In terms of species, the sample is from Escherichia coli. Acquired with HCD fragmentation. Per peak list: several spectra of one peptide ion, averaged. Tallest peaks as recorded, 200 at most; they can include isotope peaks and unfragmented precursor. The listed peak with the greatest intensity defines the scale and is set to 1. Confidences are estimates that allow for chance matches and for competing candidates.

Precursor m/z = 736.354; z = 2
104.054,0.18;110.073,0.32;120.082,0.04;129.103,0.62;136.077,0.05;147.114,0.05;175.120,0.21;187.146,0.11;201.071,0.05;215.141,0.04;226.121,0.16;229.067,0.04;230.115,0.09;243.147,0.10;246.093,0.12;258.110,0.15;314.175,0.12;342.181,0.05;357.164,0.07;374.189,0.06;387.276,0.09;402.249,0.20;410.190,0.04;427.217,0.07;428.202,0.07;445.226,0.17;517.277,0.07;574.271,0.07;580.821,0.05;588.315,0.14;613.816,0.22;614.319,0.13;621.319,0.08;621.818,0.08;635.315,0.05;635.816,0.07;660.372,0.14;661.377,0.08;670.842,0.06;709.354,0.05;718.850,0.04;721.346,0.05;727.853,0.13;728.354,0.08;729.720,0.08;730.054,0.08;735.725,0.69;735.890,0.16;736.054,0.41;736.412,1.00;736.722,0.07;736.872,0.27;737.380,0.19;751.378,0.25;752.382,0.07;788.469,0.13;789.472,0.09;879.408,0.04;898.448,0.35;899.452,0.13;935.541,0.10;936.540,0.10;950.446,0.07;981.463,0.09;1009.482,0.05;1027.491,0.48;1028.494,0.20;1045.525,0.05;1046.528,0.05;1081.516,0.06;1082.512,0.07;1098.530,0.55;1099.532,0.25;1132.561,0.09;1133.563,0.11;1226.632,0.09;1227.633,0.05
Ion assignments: [(175.120, "y1 +R"), (402.249, "y3 +LN"), (517.277, "y4 +D"), (588.315, "y5 +A"), (751.378, "y6 +Y"), (898.448, "y7 +F"), (1027.491, "y8 +E"), (1098.530, "y9 +A"), (1226.632, "y10 +K"), (613.816, "y10²⁺"), (670.842, "y11²⁺ +N"), (246.093, "b2 +MN"), (374.189, "b3 +K"), (445.226, "b4 +A"), (574.271, "b5 +E"), (721.346, "b6 +F"), (1009.482, "y8-H2O"), (229.067, "b2-NH3"), (357.164, "b3-NH3"), (427.217, "b4-H2O"), (428.202, "b4-NH3"), (727.853, "prec-NH3²⁺"), (243.147, "int(NK)"), (104.054, "imm(M)"), (120.082, "imm(F)"), (136.077, "imm(Y)"), (614.319, "y10²⁺+i"), (728.354, "prec-NH3²⁺+i"), (752.382, "y6+i"), (899.452, "y7+i"), (1028.494, "y8+i"), (1099.532, "y9+i"), (1227.633, "y10+i")]
Likeliest peptide: MNKAEFYADLNR, confident
Mods: none
Formula: C64H98N18O20S
Calculated monoisotopic mass: 1470.6925 Da
Bonds covered: 10 of 11
Order not fixed by the main ion series: L10-N11